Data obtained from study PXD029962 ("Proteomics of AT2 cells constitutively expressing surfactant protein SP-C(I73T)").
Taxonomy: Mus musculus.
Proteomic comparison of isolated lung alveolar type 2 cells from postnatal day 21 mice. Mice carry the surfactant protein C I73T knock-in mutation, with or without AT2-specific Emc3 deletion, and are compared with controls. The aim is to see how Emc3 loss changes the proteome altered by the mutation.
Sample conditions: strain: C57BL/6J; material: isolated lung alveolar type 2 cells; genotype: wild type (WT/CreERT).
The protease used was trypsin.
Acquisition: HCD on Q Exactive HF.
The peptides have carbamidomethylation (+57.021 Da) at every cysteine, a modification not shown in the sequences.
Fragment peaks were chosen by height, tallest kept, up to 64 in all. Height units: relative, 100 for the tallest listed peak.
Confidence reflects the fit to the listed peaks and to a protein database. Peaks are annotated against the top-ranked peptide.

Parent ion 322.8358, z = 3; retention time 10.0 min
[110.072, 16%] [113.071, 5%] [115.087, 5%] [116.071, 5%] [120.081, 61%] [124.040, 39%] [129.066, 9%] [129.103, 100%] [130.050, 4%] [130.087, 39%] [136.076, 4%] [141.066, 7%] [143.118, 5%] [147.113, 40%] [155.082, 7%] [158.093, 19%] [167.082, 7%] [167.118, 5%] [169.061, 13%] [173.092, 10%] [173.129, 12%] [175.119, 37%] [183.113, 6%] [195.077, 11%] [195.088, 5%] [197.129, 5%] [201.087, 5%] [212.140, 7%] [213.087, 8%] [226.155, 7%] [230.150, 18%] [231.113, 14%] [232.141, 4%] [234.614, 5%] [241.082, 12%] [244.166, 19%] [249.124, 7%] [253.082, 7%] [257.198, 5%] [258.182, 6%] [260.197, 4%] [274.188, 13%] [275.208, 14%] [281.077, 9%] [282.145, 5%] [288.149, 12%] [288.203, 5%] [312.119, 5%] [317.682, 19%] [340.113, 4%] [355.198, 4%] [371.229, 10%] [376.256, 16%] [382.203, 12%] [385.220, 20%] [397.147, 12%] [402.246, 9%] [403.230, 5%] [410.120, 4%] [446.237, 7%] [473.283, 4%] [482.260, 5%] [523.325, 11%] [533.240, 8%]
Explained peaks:
mz,ion
147.113,y1 +K
275.208,y2 +K
376.256,y3 +T
523.325,y4 +F
129.103,y1-H2O
130.087,y1-NH3
257.198,y2-H2O
258.182,y2-NH3
317.682,y5-H2O^2
382.203,y6-H2O^2
169.061,b2-NH3
158.093,a2
120.081,imm. F
Candidate: NAEEFTKK
How sure: highly likely
Mods: none
Theoretical neutral mass: 965.4818 Da
Mass error: +3.9 ppm
Bonds covered: 4 of 7
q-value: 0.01
Measured neutral mass: 965.486 Da
Order taken from the database: N1-E4